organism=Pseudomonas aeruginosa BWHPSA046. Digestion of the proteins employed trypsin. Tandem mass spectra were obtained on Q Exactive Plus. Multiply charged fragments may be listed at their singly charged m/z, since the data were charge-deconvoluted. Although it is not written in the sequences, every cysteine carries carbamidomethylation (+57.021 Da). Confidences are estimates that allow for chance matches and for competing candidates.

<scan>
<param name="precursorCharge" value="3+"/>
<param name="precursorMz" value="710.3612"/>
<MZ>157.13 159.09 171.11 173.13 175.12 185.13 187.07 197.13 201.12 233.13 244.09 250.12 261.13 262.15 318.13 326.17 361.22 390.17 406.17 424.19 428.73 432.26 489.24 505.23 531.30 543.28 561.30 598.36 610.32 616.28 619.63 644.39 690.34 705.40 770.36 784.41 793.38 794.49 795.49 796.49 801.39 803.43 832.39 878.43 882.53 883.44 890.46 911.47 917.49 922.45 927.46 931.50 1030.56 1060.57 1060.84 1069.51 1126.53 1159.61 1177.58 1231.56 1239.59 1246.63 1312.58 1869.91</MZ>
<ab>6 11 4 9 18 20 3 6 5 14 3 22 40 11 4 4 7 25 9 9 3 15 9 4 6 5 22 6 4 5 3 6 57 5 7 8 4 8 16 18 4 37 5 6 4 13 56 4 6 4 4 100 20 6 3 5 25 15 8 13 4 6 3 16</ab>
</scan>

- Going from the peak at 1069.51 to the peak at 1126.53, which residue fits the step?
  Spacing 57.02 -> glycine (G), residue mass 57.02.

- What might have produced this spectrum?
  NYQVGHALGEGLSLEEAVSR - 0.99

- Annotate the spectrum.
  * 157.13 = internal AL-CO
* 171.11 = internal LG
* 173.13 = internal LS-CO
* 175.12 = y1
* 185.13 = internal AL
* 187.07 = internal GE
* 201.12 = internal LS
* 244.09 = internal GEG
* 250.12 = a2
* 262.15 = y2
* 361.22 = y3
* 406.17 = b3
* 432.26 = y4
* 505.23 = b4
* 543.28 = y5-H2O
* 561.30 = y5
* 690.34 = y6
* 770.36 = b7
* 784.41 = y15²⁺
* 803.43 = y7
* 883.44 = b8
* 890.46 = y8
* 917.49 = y18-H2O²⁺
* 922.45 = b9-H2O
* 1060.57 = y10
* 1069.51 = b10
* 1126.53 = b11
* 1246.63 = y12

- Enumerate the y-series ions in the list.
  y1, y2, y3, y4, y5, y6, y7, y8, y10, y12 and y15.

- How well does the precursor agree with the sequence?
  Theory gives m/z 710.3589; the error is then +3.2 ppm.